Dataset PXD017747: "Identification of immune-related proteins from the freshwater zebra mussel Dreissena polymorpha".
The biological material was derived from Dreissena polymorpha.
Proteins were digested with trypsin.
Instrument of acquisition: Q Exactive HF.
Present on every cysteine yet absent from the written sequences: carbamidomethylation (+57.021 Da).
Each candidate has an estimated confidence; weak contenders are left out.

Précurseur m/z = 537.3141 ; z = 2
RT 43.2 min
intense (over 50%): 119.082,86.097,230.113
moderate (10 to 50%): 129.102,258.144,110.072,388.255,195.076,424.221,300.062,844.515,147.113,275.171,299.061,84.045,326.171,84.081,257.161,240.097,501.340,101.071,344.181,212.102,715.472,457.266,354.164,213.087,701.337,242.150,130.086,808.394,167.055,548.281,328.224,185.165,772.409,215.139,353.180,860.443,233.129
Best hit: TQETLLIQK
Chance of being right: 0.99
Competing matches: none found
Formula: C47H84N12O16 | Cleavages seen: 6 of 8 | Neutral mass: 1072.614 Da
Interpreted peaks: imm. L/I at 86.097, b_2 at 230.113, y_1-H2O at 129.102, y_2-NH3 at 258.144, y_3 at 388.255, y_7 at 844.515, y_1 at 147.113, y_2 at 275.171, imm. E-H2O at 84.045, int(ETL-H2O) at 326.171, imm. K-NH3 at 84.081, y_2-H2O at 257.161, y_4 at 501.340, imm. Q at 101.071, int(ETL) at 344.181, b_2-H2O at 212.102, y_6 at 715.472, int(ETLL) at 457.266, b_2-NH3 at 213.087, y_1-NH3 at 130.086, int(TLL) at 328.224